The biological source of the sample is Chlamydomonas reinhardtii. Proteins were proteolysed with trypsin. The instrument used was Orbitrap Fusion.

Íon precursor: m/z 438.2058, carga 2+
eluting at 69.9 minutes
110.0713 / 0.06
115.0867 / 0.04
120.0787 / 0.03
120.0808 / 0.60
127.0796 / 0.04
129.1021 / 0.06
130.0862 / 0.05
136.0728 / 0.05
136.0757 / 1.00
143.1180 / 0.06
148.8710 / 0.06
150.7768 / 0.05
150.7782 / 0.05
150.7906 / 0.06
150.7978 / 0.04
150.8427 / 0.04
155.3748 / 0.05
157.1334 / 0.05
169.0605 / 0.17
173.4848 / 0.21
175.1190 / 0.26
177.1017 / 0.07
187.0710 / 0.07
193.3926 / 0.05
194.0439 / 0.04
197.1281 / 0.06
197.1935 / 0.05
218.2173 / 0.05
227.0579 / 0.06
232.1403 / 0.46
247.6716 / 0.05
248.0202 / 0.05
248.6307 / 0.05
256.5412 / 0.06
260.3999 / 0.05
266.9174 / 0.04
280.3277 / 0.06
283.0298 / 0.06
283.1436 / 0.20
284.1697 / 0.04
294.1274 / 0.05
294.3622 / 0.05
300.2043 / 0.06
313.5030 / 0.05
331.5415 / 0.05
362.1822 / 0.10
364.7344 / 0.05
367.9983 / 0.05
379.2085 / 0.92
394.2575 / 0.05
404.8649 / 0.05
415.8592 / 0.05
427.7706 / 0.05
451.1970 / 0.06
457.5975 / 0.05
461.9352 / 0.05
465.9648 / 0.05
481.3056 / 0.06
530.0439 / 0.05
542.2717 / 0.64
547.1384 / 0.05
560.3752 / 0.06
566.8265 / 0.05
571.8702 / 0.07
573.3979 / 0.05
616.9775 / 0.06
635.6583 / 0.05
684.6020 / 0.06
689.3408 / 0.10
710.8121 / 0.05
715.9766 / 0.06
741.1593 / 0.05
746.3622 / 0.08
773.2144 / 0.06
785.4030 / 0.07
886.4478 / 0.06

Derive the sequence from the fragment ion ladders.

The precursor ion at m/z 438.2058 carries charge 2+, so its neutral mass is 874.397 Da.

y ladder, read from the C-terminal end, beginning with water plus a proton (19.018):
y1 175.1190: +156.1012 = R
y2 232.1403: +57.0213 = G
y3 379.2085: +147.0682 = F
y4 542.2717: +163.0632 = Y
y5 689.3408: +147.0691 = F
y6 746.3622: +57.0214 = G
What is left from the last y ion to MH+: 129.04 = E

The sequence assigned to this spectrum is EGFYFGR, and its computed mass is 874.397 Da.

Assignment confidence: confident, 99%
Annotation: 136.0757 (imm(Y)), 379.2085 (y3), 542.2717 (y4), 120.0808 (imm(F)), 232.1403 (y2), 175.1190 (y1), 169.0605 (b2-H2O), 689.3408 (y5), 362.1822 (y3-NH3), 746.3622 (y6), 187.0710 (b2)